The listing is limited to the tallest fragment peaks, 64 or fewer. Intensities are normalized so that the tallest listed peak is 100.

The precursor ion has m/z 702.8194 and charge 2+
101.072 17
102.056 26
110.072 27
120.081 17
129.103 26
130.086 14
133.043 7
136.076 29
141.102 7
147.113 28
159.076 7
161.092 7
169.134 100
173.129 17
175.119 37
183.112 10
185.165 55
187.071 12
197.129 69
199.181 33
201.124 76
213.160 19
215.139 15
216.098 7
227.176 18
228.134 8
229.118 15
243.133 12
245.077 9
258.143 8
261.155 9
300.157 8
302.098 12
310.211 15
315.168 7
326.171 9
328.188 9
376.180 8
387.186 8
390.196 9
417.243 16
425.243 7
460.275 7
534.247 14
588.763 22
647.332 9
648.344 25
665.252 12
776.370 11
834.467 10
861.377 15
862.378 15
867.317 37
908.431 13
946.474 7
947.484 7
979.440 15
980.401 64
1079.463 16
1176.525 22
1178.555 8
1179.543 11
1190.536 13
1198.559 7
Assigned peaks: 102.056 = imm E; 129.103 = y1-H2O; 130.086 = y1-NH3; 133.043 = imm C(cam); 147.113 = y1; 201.124 = a2; 229.118 = b2; 258.143 = y2-H2O; 310.211 = int IPV; 326.171 = b3; 390.196 = y3; 425.243 = b4; 588.763 = y10²⁺; 665.252 = y5; 867.317 = y7; 980.401 = y8; 1079.463 = y9; 1176.525 = y10
First choice: DIPVLSDC(+57.02)DNEK
How sure: almost certain, 99%
Elemental formula: C57H93N15O24S
Precursor error: +0.3 ppm
Share of listed intensity explained: 34%
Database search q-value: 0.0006
Measured neutral mass: 1403.624 Da
Residues the ladder does not order: D1-I2, S6-D7, C8-D9, N10-E11

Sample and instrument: Protein digestion was performed with trypsin. MS2 fragmentation method: HCD.